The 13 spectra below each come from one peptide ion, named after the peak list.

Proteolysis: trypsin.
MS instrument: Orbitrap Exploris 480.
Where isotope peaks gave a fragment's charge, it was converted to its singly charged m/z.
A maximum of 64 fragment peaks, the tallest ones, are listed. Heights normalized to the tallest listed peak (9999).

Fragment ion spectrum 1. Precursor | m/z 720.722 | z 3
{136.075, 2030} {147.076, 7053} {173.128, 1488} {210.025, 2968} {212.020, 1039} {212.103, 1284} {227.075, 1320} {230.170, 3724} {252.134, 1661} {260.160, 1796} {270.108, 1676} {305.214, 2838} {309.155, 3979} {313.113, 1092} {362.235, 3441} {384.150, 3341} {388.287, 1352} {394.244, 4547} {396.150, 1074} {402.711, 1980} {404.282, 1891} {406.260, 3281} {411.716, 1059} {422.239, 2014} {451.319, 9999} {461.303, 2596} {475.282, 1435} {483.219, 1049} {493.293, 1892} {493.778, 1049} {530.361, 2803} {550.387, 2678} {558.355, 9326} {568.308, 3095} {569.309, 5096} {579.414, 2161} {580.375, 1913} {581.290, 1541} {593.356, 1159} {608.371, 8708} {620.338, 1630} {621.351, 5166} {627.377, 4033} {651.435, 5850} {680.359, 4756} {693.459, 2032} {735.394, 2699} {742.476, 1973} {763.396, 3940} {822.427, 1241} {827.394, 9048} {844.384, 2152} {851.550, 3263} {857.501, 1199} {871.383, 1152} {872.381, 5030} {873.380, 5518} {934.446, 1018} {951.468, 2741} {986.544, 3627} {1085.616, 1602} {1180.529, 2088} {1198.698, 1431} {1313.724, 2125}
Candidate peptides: {"[+304.2071]-EM[+15.9949]VM[+15.9949]PGDNVSITVK[+304.2071]": "99%"}
Matched peaks:
* 451.319 = y(1)
* 827.394 = b(4)
* 651.435 = y(3)
* 680.359 = b(3)
* 763.396 = b(4)-CH4SO
* 384.150 = int PGDN
* 406.260 = a(1)
* 851.550 = y(5)
* 305.214 = cleaved tag
* 550.387 = y(2)
* 270.108 = int PGD
* 581.290 = b(2)
* 483.219 = int PGDNV

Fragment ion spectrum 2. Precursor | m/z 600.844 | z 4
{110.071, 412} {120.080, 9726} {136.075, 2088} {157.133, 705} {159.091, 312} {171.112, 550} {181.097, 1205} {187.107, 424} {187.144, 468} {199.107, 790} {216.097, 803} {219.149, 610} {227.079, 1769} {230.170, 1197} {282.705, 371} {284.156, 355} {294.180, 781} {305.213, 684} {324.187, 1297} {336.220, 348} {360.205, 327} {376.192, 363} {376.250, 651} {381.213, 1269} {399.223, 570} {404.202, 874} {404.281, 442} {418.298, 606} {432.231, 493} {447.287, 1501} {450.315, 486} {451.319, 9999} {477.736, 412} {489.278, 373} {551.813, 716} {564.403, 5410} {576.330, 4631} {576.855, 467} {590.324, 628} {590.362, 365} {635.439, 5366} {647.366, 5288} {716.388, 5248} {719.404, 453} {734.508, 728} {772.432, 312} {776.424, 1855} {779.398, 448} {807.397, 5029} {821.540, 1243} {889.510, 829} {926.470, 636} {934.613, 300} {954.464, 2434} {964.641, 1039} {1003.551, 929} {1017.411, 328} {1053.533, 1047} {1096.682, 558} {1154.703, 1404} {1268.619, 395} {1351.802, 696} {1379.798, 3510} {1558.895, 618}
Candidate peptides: {"[+304.2071]-AAEAC[+57.0215]FVSQPTLSVAIK[+304.2071]": "99%"}
Matched peaks:
* 451.319 = y(1)
* 120.080 = F immonium
* 564.403 = y(2)
* 635.439 = y(3)
* 647.366 = b(4)
* 807.397 = b(5)
* 576.330 = b(3)
* 954.464 = b(6)
* 447.287 = b(2)
* 821.540 = y(5)
* 181.097 = int PT-H2O
* 1053.533 = b(7)
* 216.097 = int SQ
* 199.107 = int PT
* 734.508 = y(4)
* 305.213 = cleaved tag
* 376.250 = b(1)
* 926.470 = a(6)
* 399.223 = int PTLS
* 171.112 = int VA
* 779.398 = a(5)
* 187.107 = int VS
* 1268.619 = b(9)
* 282.705 = y(2)++

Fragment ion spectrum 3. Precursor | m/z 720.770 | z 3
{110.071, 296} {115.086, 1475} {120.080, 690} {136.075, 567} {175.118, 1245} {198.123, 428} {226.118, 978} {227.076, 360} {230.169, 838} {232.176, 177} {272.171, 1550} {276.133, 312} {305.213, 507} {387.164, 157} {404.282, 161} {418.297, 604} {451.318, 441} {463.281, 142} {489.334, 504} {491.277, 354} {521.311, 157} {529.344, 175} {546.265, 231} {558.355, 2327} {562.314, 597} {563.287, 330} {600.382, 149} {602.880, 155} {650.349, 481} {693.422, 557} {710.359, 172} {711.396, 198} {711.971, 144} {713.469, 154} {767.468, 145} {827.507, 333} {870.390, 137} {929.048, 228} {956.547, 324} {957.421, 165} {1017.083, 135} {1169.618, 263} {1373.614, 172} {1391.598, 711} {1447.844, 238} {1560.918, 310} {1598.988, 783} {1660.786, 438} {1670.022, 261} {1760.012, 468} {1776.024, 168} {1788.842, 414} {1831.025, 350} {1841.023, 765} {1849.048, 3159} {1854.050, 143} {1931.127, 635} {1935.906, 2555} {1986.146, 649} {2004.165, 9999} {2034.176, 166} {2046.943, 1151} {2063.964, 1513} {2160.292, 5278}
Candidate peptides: {"[+304.2071]-GEAPLK[+304.2071]ENLAAGILR": "90%"}
Matched peaks:
* 2160.292 = p
* 175.118 = y(1)
* 1598.988 = y(12)
* 562.314 = b(3)
* 305.213 = cleaved tag
* 1760.012 = b(12)
* 491.277 = b(2)
* 827.507 = y(8)
* 956.547 = y(9)
* 1560.918 = b(9)
* 1670.022 = y(13)
* 1447.844 = b(8)
* 529.344 = y(5)
* 602.880 = b(6)++
* 713.469 = y(7)
* 600.382 = y(6)
* 463.281 = a(2)

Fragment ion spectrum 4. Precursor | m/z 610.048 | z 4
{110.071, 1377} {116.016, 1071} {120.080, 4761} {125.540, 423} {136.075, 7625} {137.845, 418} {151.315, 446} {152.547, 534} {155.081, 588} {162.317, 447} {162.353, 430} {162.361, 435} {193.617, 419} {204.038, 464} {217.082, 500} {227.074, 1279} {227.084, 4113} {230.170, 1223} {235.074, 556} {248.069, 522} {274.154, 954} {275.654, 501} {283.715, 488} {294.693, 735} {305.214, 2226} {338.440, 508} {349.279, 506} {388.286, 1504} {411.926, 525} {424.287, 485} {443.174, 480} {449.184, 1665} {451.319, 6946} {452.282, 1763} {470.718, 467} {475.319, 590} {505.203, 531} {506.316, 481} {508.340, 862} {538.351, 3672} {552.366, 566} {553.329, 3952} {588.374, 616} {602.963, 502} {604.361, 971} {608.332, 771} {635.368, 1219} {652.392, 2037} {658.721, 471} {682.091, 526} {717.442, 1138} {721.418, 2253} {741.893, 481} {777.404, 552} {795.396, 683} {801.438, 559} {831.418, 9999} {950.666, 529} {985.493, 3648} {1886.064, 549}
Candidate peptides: {"[+304.2071]-FTYDPGFM[+15.9949]STASC[+57.0215]NSK[+304.2071]": "90%"}
Matched peaks:
* 831.418 = b(4)
* 136.075 = Y immonium
* 451.319 = y(1)
* 120.080 = F immonium
* 553.329 = b(2)
* 538.351 = y(2)
* 985.493 = b(6)
* 305.214 = cleaved tag
* 652.392 = y(3)
* 452.282 = b(1)
* 449.184 = int PGFM[+15.9949]
* 635.368 = y(3)-NH3
* 795.396 = y(4)-NH3
* 155.081 = int PG
* 235.074 = int M[+15.9949]S
* 248.069 = int SC[+57.0215]
* 424.287 = a(1)

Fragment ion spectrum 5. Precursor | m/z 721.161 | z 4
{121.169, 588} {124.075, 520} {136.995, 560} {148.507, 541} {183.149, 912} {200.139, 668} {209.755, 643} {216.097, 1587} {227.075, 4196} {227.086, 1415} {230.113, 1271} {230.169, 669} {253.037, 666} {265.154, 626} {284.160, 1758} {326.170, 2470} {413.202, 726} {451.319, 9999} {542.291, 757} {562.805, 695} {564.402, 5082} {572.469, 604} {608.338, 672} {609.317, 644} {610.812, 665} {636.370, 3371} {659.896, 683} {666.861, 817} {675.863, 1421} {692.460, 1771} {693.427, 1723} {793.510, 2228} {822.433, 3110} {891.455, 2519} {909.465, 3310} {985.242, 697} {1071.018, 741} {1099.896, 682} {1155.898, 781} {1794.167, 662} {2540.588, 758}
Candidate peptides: {"[+304.2071]-M[+15.9949]AIGESITNIAAAPIDSLTQLK[+304.2071]": "90%"}
Matched peaks:
* 451.319 = y(1)
* 564.402 = y(2)
* 636.370 = b(3)
* 909.465 = b(6)
* 822.433 = b(5)
* 891.455 = b(6)-H2O
* 326.170 = int PID
* 793.510 = y(4)
* 692.460 = y(3)
* 216.097 = int TN
* 230.113 = int TQ
* 413.202 = int PIDS
* 659.896 = y(9)++

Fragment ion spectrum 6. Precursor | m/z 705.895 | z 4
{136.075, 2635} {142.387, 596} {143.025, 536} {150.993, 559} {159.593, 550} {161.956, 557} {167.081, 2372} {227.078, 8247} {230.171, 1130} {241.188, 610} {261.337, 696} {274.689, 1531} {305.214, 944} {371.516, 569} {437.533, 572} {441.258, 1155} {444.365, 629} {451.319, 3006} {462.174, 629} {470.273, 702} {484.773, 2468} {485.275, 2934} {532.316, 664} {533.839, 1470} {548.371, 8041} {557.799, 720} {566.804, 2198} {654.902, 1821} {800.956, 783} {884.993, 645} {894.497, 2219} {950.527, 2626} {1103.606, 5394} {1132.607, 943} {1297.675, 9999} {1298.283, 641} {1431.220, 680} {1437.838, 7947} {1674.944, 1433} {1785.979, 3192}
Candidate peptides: {"[+304.2071]-LK[+304.2071]TDLEEFGQVEQM[+15.9949]PK[+304.2071]": "90%"}
Matched peaks:
* 548.371 = y(2)
* 1437.838 = b(7)
* 451.319 = y(1)
* 654.902 = b(6)++
* 274.689 = y(2)++
* 533.839 = b(4)++
* 305.214 = cleaved tag

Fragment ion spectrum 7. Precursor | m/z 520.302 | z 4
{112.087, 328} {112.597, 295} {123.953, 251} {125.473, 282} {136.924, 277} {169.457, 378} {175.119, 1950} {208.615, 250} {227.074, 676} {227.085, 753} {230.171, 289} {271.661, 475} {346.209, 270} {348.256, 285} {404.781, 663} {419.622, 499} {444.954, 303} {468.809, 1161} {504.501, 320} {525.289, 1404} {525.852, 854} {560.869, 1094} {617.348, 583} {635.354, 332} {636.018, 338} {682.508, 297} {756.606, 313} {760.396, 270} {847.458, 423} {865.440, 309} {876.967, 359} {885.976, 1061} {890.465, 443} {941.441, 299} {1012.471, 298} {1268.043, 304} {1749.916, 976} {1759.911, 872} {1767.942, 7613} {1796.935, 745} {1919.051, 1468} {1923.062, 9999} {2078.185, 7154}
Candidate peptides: {"[+304.2071]-K[+304.2071]AQIAC[+57.0215]QQPNRR": "90%"}
Matched peaks:
* 2078.185 = p
* 175.119 = y(1)
* 525.289 = y(4)-NH3
* 468.809 = b(3)++
* 560.869 = b(5)++
* 404.781 = b(2)++
* 271.661 = y(4)++
* 112.087 = R-NH3 immonium
* 941.441 = y(7)-NH3
* 1012.471 = y(8)-NH3

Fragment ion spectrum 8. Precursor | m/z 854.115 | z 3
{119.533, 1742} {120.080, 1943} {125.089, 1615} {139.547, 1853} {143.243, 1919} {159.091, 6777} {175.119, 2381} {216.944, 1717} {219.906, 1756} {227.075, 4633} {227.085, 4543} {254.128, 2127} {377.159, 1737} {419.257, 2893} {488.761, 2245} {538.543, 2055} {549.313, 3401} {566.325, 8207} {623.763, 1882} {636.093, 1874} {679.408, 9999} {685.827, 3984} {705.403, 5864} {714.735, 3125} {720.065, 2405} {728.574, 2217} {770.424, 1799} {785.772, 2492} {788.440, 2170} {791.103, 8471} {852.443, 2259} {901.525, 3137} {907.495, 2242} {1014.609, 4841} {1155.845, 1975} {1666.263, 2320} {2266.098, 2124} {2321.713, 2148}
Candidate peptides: {"[+304.2071]-NFIGGNC[+57.0215]TNSILLM[+15.9949]GVGGLFR": "90%"}
Matched peaks:
* 679.408 = b(3)
* 566.325 = b(2)
* 705.403 = y(7)
* 1014.609 = y(10)-CH4SO
* 549.313 = y(5)
* 901.525 = y(9)-CH4SO
* 419.257 = b(1)
* 175.119 = y(1)
* 852.443 = y(8)
* 907.495 = b(6)
* 788.440 = y(8)-CH4SO
* 120.080 = F immonium

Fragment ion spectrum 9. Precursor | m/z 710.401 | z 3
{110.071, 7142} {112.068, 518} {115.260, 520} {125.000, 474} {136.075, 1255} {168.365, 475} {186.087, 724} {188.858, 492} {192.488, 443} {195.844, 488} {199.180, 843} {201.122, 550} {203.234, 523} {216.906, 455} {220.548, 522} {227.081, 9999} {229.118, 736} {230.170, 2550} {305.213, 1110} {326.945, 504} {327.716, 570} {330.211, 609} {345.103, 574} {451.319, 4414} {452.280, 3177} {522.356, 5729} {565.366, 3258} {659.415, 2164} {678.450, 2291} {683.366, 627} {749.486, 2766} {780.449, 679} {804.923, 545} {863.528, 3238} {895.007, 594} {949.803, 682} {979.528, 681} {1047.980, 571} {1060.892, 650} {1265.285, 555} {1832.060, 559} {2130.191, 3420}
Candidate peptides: {"[+304.2071]-FLLANLTDYDHAK[+304.2071]": "99%"}
Matched peaks:
* 110.071 = H immonium
* 522.356 = y(2)
* 451.319 = y(1)
* 565.366 = b(2)
* 863.528 = b(5)
* 452.280 = b(1)
* 749.486 = b(4)
* 678.450 = b(3)
* 659.415 = y(3)
* 136.075 = Y immonium
* 305.213 = cleaved tag
* 186.087 = int AN
* 330.211 = y(3)++

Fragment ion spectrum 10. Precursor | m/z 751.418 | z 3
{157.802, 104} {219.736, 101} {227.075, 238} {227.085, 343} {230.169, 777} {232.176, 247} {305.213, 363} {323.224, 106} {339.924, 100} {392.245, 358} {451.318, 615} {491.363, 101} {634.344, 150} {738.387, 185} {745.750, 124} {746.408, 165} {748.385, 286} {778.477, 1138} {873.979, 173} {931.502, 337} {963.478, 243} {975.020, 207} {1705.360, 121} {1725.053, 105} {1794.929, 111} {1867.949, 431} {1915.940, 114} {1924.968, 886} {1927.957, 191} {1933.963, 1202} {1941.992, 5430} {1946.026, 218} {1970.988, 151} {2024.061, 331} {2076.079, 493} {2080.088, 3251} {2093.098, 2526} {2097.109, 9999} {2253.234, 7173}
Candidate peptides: {"[+304.2071]-SNQNTNINQRPMVK[+304.2071]": "90%"}
Matched peaks:
* 778.477 = y(4)
* 451.318 = y(1)
* 305.213 = cleaved tag
* 392.245 = b(1)
* 748.385 = b(4)
* 963.478 = b(6)
* 873.979 = y(12)++
* 634.344 = b(3)

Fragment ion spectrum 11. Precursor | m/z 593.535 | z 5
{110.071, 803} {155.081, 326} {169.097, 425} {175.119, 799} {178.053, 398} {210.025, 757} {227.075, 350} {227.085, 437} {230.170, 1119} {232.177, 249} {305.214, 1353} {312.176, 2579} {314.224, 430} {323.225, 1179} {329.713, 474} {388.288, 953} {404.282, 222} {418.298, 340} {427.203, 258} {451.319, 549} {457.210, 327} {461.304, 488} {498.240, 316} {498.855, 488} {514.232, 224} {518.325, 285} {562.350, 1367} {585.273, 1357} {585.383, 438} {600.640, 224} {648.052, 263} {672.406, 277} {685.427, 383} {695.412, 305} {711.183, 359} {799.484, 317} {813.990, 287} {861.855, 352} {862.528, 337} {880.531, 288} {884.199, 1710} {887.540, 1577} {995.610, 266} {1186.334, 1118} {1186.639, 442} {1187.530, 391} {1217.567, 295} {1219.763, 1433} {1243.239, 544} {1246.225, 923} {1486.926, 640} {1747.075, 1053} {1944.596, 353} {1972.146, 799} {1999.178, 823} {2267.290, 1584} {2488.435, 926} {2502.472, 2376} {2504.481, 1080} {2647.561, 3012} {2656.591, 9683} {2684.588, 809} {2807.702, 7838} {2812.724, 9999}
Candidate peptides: {"[+304.2071]-VGTPGAK[+304.2071]PAVFLHGGPGGGISADHR": "90%"}
Matched peaks:
* 312.176 = y(2)
* 1219.763 = b(7)
* 562.350 = b(3)
* 585.273 = y(5)
* 305.214 = cleaved tag
* 1747.075 = b(12)
* 110.071 = H immonium
* 175.119 = y(1)
* 1486.926 = b(10)
* 461.304 = b(2)
* 685.427 = b(9)-H2O++
* 498.240 = y(4)
* 1217.567 = y(13)
* 427.203 = y(3)
* 404.282 = b(1)

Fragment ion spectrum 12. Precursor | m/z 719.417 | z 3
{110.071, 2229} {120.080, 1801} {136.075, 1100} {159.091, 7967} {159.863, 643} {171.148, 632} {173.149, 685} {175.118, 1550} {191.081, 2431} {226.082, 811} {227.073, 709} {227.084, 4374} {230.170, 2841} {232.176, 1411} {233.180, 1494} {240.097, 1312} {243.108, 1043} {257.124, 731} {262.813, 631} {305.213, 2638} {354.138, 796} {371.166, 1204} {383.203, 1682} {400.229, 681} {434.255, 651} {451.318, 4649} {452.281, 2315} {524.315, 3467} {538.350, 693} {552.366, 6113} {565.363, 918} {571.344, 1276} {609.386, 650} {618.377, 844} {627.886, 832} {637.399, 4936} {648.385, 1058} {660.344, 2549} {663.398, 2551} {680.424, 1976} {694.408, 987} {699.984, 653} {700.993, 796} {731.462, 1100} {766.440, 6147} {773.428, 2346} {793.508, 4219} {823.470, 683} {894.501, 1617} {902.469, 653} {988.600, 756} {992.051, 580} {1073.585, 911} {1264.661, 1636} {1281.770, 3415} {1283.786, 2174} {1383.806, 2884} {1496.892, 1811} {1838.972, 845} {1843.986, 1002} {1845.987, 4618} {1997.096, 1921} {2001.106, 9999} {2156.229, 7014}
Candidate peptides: {"[+304.2071]-FK[+304.2071]EAGIEIPYPQR": "99%"}
Matched peaks:
* 2156.229 = p
* 1383.806 = b(7)
* 305.213 = cleaved tag
* 660.344 = y(5)
* 773.428 = y(6)
* 452.281 = b(1)
* 1496.892 = b(8)
* 120.080 = F immonium
* 383.203 = y(3)-NH3
* 175.118 = y(1)
* 571.344 = b(5)++
* 136.075 = Y immonium
* 627.886 = b(6)++
* 400.229 = y(3)
* 902.469 = y(7)

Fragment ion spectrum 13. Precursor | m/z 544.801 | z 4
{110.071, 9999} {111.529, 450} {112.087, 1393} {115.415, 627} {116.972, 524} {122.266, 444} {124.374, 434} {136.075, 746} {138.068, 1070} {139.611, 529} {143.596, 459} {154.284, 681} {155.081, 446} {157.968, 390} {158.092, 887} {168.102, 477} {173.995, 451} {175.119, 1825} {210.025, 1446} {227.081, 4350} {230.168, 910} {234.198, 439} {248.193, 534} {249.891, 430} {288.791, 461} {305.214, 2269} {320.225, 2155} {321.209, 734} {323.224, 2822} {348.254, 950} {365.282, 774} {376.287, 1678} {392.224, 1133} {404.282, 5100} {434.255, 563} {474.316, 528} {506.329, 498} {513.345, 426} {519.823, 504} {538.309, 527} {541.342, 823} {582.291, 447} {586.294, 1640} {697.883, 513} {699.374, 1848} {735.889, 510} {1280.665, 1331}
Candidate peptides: {"[+304.2071]-VHQNLVNRPDLPANER": "90%"}
Matched peaks:
* 110.071 = H immonium
* 404.282 = b(1)
* 305.214 = cleaved tag
* 699.374 = y(6)
* 175.119 = y(1)
* 376.287 = a(1)
* 586.294 = y(5)
* 112.087 = R-NH3 immonium
* 1280.665 = y(11)
* 392.224 = b(4)++
* 158.092 = y(1)-NH3
* 541.342 = b(2)
* 513.345 = a(2)